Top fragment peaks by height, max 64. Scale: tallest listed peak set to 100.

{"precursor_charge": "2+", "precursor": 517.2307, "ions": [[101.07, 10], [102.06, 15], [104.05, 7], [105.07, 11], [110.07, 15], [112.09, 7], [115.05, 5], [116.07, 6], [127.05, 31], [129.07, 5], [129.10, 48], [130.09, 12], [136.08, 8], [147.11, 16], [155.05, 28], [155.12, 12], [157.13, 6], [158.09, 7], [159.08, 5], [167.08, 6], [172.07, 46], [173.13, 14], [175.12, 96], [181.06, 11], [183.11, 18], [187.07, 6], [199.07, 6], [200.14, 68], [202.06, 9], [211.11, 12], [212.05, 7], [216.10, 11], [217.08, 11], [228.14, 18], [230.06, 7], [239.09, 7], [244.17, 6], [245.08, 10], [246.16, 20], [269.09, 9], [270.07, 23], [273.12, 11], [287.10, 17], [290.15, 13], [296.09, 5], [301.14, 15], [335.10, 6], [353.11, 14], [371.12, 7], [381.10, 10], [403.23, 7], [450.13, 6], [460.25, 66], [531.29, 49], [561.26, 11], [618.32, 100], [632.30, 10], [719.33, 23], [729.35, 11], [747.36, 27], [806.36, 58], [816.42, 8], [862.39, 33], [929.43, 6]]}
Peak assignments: 101.07 (internal AG-CO), 102.06 (imm(E)), 112.09 (imm(R-NH3)), 129.07 (internal AG), 155.05 (b2-NH3), 158.09 (y1-NH3), 159.08 (internal SA), 172.07 (b2), 175.12 (y1), 199.07 (internal ES-H2O), 216.10 (internal SAG), 217.08 (internal ES), 245.08 (internal DE), 269.09 (b3-H2O), 270.07 (b3-NH3), 273.12 (y2-NH3), 287.10 (b3), 290.15 (y2), 403.23 (y3), 460.25 (y4), 531.29 (y5), 618.32 (y6), 729.35 (y7-H2O), 747.36 (y7), 862.39 (y8)
Peptide candidates:
- GNDESAGLDR: confident
Formula: C39H64N14O19
Monoisotopic mass: 1032.4472 Da
Precursor mass error: -0.4 ppm
Share of listed intensity explained: 52%
Cleavages seen: 8 of 9
Taxon: Homo sapiens
Measured neutral mass: 1032.447 Da

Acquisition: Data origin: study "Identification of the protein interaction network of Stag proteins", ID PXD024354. Sample origin: Homo sapiens. Proteins were proteolysed with trypsin. The data come from Q Exactive. Fragment peaks have been charge-reduced to 1+ wherever their charge could be determined.